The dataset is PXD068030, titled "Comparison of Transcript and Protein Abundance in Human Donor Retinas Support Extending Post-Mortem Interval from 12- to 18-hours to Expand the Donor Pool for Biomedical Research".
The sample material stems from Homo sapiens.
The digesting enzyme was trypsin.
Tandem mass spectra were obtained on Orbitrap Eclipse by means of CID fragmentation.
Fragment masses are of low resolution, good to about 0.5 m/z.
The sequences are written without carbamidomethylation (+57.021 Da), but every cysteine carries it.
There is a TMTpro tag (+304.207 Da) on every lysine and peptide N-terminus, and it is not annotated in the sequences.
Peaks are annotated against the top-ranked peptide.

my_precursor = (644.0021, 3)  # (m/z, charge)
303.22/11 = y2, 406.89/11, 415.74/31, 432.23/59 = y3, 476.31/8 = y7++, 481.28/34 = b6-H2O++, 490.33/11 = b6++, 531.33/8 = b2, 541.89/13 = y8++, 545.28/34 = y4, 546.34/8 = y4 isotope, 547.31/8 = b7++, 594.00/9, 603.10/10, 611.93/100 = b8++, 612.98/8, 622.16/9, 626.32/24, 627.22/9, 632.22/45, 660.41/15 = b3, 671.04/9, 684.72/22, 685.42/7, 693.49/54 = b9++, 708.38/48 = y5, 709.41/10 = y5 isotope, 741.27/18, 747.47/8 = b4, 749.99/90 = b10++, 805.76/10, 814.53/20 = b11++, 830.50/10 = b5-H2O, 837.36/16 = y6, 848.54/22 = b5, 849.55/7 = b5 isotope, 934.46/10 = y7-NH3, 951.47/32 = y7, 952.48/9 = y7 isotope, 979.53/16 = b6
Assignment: LLESTMNEYIEQR (0.99)
Mods: only the fixed ones; Formula: C77[13C]7H137N19[15N]2O28S; Theoretical neutral mass: 1928.9838 Da; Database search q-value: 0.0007; Precursor neutral mass: 1928.984 Da; Order not fixed by the main ion series: L1-L2, Q12-R13